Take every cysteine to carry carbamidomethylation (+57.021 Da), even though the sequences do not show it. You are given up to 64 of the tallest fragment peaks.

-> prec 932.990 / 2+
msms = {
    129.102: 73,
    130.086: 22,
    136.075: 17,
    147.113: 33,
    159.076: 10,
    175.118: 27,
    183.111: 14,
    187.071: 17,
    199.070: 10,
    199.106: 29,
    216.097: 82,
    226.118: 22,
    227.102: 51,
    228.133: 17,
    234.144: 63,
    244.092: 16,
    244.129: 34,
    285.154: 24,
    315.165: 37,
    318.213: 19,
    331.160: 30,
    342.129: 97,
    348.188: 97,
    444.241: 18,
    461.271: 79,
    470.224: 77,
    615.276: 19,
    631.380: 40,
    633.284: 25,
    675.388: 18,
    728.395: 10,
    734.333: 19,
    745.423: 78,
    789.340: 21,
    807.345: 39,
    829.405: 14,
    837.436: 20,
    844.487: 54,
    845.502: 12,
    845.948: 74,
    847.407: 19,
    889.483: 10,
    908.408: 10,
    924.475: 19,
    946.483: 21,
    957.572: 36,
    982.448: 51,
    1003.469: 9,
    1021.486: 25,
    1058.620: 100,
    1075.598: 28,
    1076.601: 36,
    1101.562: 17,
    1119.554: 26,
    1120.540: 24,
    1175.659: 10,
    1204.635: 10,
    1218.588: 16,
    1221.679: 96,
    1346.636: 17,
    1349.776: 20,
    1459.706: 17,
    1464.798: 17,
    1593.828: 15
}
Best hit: SSPEDKYTLVNGIINSK, 0.99
Elemental formula: C81H133N21O29
Monoisotopic mass: 1863.9578 Da
Explained intensity: 75%
Bonds covered: 15 of 16
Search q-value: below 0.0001
Protein match: Cation-transporting P-type ATPase N-terminal domain-containing protein (DPMN_121501, A0A9D4JTL6)
Protein positions: 923-939
Protein's organism: Dreissena polymorpha
Measured neutral mass: 1863.965 Da
Stretches of unproven order: G12-I13
Fragment assignments:
| m/z | ion |
|---|---|
| 147.113 | y1+ |
| 234.144 | y2+ |
| 348.188 | y3+ |
| 461.271 | y4+ |
| 631.380 | y6+ |
| 745.423 | y7+ |
| 844.487 | y8+ |
| 957.572 | y9+ |
| 1058.620 | y10+ |
| 1221.679 | y11+ |
| 1349.776 | y12+ |
| 675.388 | y12++ |
| 1464.798 | y13+ |
| 1593.828 | y14+ |
| 845.948 | y15++ |
| 889.483 | y16++ |
| 807.345 | b7+ |
| 908.408 | b8+ |
| 1021.486 | b9+ |
| 1120.540 | b10+ |
| 129.102 | y1-H2O+ |
| 130.086 | y1-NH3+ |
| 331.160 | y3-NH3+ |
| 444.241 | y4-NH3+ |
| 728.395 | y7-NH3+ |
| 1204.635 | y11-NH3+ |
| 837.436 | y15-NH3++ |
| 789.340 | b7-H2O+ |
| 1003.469 | b9-H2O+ |
| 244.129 | a3+ |
| 924.475 | prec-NH3++ |
| 199.106 | int(PE-CO) |
| 227.102 | int(PE) |
| 228.133 | int(IN) |
| 285.154 | int(NGI) |
| 315.165 | int(INS) |
| 342.129 | int(PED) |
| 470.224 | int(PEDK) |
| 633.284 | int(PEDKY) |
| 734.333 | int(PEDKYT) |
| 136.075 | Imm-Y |

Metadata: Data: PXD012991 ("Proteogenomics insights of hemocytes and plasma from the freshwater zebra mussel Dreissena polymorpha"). Sample origin: Dreissena polymorpha. Peptides were generated by digestion with trypsin. Source instrument: Q Exactive.